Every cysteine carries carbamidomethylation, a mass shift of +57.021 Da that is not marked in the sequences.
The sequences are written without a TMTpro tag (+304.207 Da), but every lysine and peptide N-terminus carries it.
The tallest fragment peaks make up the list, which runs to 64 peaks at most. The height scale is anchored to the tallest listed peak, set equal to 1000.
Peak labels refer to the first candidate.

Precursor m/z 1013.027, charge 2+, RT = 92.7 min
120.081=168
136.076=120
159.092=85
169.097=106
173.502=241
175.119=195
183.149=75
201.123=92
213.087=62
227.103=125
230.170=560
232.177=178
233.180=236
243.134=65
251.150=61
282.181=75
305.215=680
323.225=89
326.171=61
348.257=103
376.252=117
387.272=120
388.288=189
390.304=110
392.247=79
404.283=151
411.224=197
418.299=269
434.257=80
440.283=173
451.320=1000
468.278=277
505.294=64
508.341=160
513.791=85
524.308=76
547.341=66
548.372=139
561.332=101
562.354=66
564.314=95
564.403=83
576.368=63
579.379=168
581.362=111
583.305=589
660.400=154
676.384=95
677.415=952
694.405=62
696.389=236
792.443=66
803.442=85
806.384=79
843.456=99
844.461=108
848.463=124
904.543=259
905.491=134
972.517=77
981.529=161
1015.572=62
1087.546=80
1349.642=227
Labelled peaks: y1 = 451.320 | y3 = 677.415 | cleaved tag = 305.215 | b2 = 583.305 | b1 = 468.278 | b3 = 696.389 | a1 = 440.283 | immonium F = 120.081 | immonium Y = 136.076 | b4 = 843.456 | y2-H2O = 562.354 | y4 = 792.443
Matches:
* YDIFQDFDPEK: 0.99
Formula: C82[13C]14H139N15[15N]4O28
Theoretical neutral mass: 2024.0388 Da
Share of listed intensity explained: 40%
Bonds covered: 7 of 10
Species: Rattus norvegicus
Measured neutral mass: 2024.039 Da
Order not fixed by the main ion series: Q5-F7, P9-E10

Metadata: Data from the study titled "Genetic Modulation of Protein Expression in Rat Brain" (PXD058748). The biological material was derived from Rattus norvegicus. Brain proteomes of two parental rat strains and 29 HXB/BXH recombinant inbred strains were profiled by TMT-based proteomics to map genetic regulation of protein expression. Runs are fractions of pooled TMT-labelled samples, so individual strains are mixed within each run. Sample conditions: material: whole brain. Proteolysis: trypsin. How were the spectra acquired? On Orbitrap Fusion, using HCD.